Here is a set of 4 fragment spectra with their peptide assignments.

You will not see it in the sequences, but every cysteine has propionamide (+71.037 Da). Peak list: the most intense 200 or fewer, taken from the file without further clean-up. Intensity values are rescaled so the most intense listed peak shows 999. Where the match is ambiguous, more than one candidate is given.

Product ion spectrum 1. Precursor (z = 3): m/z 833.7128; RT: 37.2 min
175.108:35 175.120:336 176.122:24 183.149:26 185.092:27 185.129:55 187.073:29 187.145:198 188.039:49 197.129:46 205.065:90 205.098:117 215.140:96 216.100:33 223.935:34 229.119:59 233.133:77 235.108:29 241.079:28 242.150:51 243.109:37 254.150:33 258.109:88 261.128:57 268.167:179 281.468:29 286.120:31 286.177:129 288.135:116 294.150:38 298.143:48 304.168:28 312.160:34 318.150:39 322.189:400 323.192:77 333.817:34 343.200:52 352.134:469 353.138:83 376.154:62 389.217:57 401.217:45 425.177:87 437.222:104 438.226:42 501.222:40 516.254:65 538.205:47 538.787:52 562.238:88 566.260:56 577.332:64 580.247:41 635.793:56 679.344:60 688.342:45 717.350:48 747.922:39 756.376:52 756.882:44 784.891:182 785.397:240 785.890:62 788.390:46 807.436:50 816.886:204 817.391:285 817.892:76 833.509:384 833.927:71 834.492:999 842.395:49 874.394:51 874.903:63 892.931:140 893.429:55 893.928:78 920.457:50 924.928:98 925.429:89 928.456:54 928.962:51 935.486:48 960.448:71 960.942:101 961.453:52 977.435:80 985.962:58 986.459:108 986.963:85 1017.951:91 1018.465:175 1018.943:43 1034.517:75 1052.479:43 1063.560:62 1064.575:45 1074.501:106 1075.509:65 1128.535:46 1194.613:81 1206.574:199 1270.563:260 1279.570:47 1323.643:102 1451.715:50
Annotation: y1 175.120, y1 iso1 176.122, b2 205.098, internal DAA 258.109, b3-CH4SO 288.135, internal GM[+15.9949]L 318.150, b3 352.134, b3 iso1 353.138, internal M[+15.9949]LD 376.154, y3 389.217, y9++ 538.787, b5-H2O 562.238, b5 580.247, y15-CH4SO++ 784.891, y15-CH4SO++ iso1 785.397, y15++ 816.886, y15++ iso1 817.391, y15++ iso2 817.892, y17-CH4SO++ 892.931, y17-CH4SO++ iso1 893.429, y17-CH4SO++ iso2 893.928, y17++ 924.928, y17++ iso1 925.429, y18++ 960.448, y18++ iso1 960.942, y19-CH4SO++ 985.962, y19-CH4SO++ iso1 986.459, y19-CH4SO++ iso2 986.963, y19++ 1017.951, y20++ 1074.501
Interpretation: FGM[+15.9949]LDATDGPGTEDAALRM[+15.9949]EVDR
Chance of being right: 99%
Runners-up: -
Error: +4.5 ppm

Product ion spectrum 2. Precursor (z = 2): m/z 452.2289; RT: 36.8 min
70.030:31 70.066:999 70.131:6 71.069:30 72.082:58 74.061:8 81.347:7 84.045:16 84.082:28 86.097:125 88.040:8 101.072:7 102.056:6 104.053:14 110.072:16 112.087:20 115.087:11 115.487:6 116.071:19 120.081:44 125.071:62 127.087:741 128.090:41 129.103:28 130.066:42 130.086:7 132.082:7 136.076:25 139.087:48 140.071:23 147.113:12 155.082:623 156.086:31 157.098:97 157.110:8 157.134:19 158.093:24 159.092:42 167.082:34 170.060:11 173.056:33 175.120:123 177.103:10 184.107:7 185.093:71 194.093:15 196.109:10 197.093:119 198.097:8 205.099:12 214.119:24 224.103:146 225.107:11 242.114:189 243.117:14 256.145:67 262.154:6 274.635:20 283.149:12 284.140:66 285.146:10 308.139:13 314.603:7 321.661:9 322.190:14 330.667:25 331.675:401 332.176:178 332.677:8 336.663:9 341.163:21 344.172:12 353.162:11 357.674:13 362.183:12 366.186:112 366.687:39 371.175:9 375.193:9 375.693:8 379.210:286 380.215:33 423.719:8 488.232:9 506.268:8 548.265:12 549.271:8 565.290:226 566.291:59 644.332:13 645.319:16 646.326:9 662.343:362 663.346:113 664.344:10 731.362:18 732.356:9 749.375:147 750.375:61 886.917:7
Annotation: imm P 70.066, imm P iso1 71.069, imm R-NH3 112.087, imm F 120.081, a2 127.087, a2 iso1 128.090, b2 155.082, b2 iso1 156.086, internal PS-CO 157.098, y1-H2O 157.110, y1-NH3 158.093, imm W 159.092, internal PS-H2O 167.082, y1 175.120, internal GF-CO 177.103, internal PS 185.093, internal GF 205.099, a3 214.119, b3-H2O 224.103, b3-H2O iso1 225.107, b3 242.114, b3 iso1 243.117, internal PW-CO 256.145, y4-NH3++ 274.635, y4++ 283.149, internal PW 284.140, internal PW iso1 285.146, y2 322.190, y5++ 331.675, y5++ iso1 332.176, y5++ iso2 332.677, internal PWG 341.163, internal SPW-H2O 353.162, y3-NH3 362.183, y6-H2O++ 366.186, y6-H2O++ iso1 366.687, internal SPW 371.175, y6++ 375.193, y6++ iso1 375.693, y3 379.210, y3 iso1 380.215, y7++ 423.719, internal PWGF 488.232, y4-NH3 548.265, y4-NH3 iso1 549.271, y4 565.290, y4 iso1 566.291, y5-NH3 645.319, y5-NH3 iso1 646.326, y5 662.343, y5 iso1 663.346, y5 iso2 664.344, y6-H2O 731.362, y6 749.375, y6 iso1 750.375
Interpretation: GPSPWGFR
Chance of being right: 99%
Runners-up: -
Error: +3.7 ppm

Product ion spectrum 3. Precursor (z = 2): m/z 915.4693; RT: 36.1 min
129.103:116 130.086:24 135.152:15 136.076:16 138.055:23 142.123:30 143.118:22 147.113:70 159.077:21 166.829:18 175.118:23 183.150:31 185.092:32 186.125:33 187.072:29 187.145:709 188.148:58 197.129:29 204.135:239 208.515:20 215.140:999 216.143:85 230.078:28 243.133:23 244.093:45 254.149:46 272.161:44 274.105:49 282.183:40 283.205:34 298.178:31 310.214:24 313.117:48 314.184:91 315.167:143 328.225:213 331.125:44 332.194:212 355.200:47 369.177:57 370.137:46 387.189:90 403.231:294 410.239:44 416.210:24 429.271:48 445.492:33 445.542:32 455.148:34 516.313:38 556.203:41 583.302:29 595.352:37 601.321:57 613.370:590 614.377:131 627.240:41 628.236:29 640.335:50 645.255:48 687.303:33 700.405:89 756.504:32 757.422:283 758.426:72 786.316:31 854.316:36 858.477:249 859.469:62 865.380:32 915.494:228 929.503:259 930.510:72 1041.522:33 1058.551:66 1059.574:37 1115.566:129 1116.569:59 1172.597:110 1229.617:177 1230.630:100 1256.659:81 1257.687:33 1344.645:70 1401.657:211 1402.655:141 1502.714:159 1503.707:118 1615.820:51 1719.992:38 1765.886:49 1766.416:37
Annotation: y1-H2O 129.103, y1-NH3 130.086, y1 147.113, internal TG 159.077, internal SP 185.092, y2-H2O 186.125, internal GE 187.072, a2 187.145, a2 iso1 188.148, b2-H2O 197.129, y2 204.135, b2 215.140, b2 iso1 216.143, internal GDG 230.078, internal GGE 244.093, internal LTG-H2O 254.149, internal LTG 272.161, internal TGD 274.105, internal PLA 282.183, internal SPL 298.178, b3-H2O 310.214, y3-H2O 314.184, y3-NH3 315.167, b3 328.225, internal TGDG 331.125, y3 332.194, internal GSPL 355.200, internal LTGD 387.189, y4 403.231, internal PLAQ 410.239, b4 429.271, y5 516.313, b6 601.321, y6 613.370, y6 iso1 614.377, b7-H2O 640.335, y7 700.405, y8 757.422, y8 iso1 758.426, y9 858.477, y10 929.503, y10 iso1 930.510, y11-NH3 1041.522, y11 1058.551, y12 1115.566, y12 iso1 1116.569, y13 1172.597, y14 1229.617, y14 iso1 1230.630, y15 1344.645, y16 1401.657, y16 iso1 1402.655, y17 1502.714, y17 iso1 1503.707
Interpretation: TLLTGDGGGEATGSPLAQGK
Chance of being right: 99%
Runners-up: -
Error: +4.0 ppm

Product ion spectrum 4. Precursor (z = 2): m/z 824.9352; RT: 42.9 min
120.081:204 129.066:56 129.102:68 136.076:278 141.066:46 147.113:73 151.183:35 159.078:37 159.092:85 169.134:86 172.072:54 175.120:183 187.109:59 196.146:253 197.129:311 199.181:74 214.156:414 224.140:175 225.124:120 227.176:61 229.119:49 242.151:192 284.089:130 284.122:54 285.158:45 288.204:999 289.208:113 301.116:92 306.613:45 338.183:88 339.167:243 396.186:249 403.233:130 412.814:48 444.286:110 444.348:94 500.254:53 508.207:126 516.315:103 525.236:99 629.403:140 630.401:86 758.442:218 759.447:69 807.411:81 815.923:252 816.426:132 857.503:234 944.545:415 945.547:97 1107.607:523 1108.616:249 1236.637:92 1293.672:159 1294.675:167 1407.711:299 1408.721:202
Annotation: imm F 120.081, y1 175.120, a2 214.156, b2-H2O 224.140, b2-NH3 225.124, b2 242.151, y2 288.204, y2 iso1 289.208, y3 403.233, y6 807.411, prec-H2O++ 815.923, prec-H2O++ iso1 816.426, y11 1407.711, y11 iso1 1408.721
Interpretation: QIETKELEFQDLR
Chance of being right: 90%
Runners-up: -
Error: +5.5 ppm

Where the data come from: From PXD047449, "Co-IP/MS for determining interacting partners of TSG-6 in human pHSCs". The sample was prepared from Homo sapiens. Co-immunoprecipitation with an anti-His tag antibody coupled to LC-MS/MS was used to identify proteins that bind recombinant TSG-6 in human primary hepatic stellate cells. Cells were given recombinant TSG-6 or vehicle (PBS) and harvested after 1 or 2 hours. The enzyme used for digestion was trypsin. Measured on Orbitrap Fusion (HCD).